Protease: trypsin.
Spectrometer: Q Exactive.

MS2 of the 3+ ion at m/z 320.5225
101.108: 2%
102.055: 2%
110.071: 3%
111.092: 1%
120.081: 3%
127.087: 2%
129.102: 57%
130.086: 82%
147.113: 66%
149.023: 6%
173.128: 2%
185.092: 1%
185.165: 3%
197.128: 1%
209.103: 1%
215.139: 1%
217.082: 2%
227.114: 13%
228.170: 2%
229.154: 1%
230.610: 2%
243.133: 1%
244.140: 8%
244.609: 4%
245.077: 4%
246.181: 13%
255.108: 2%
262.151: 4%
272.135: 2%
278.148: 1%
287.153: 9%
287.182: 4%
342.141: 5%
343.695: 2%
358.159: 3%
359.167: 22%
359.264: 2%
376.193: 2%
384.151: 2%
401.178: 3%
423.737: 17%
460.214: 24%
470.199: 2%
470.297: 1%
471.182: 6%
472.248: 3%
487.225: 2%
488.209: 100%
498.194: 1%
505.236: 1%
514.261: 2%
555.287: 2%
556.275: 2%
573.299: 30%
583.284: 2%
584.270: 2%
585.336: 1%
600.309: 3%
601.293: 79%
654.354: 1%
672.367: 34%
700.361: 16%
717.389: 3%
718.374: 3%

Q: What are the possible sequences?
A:
1. LSRDELVK (99%)

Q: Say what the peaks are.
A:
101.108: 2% imm. K
102.055: 2% imm. E
110.071: 3% n/a
111.092: 1% n/a
120.081: 3% n/a
127.087: 2% n/a
129.102: 57% y1-H2O+
130.086: 82% y1-NH3+
147.113: 66% y1+
149.023: 6% n/a
173.128: 2% a2+
185.092: 1% n/a
185.165: 3% n/a
197.128: 1% n/a
209.103: 1% n/a
215.139: 1% n/a
217.082: 2% n/a
227.114: 13% n/a
228.170: 2% y2-H2O+
229.154: 1% y2-NH3+
230.610: 2% n/a
243.133: 1% n/a
244.140: 8% n/a
244.609: 4% n/a
245.077: 4% n/a
246.181: 13% y2+
255.108: 2% n/a
262.151: 4% n/a
272.135: 2% n/a
278.148: 1% n/a
287.153: 9% n/a
287.182: 4% n/a
342.141: 5% n/a
343.695: 2% n/a
358.159: 3% int(DEL)
359.167: 22% int(SRD)
359.264: 2% y3+
376.193: 2% n/a
384.151: 2% n/a
401.178: 3% int(RDE)
423.737: 17% y7++
460.214: 24% n/a
470.199: 2% n/a
470.297: 1% y4-H2O+
471.182: 6% n/a
472.248: 3% b4+
487.225: 2% n/a
488.209: 100% int(SRDE)
498.194: 1% n/a
505.236: 1% n/a
514.261: 2% int(RDEL)
555.287: 2% n/a
556.275: 2% n/a
573.299: 30% a5+
583.284: 2% b5-H2O+
584.270: 2% b5-NH3+
585.336: 1% n/a
600.309: 3% n/a
601.293: 79% b5+
654.354: 1% n/a
672.367: 34% n/a
700.361: 16% n/a
717.389: 3% n/a
718.374: 3% n/a

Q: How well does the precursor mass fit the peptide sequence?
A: Error +1.0 ppm vs. calculated m/z 320.5222.

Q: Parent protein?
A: Collagen alpha-1(VI) chain (COL6A1, P12109), residues 645 to 652.

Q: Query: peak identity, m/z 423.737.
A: Peak at m/z 423.737, assigned y7++: the last 7 residues (SRDELVK), charge 2+.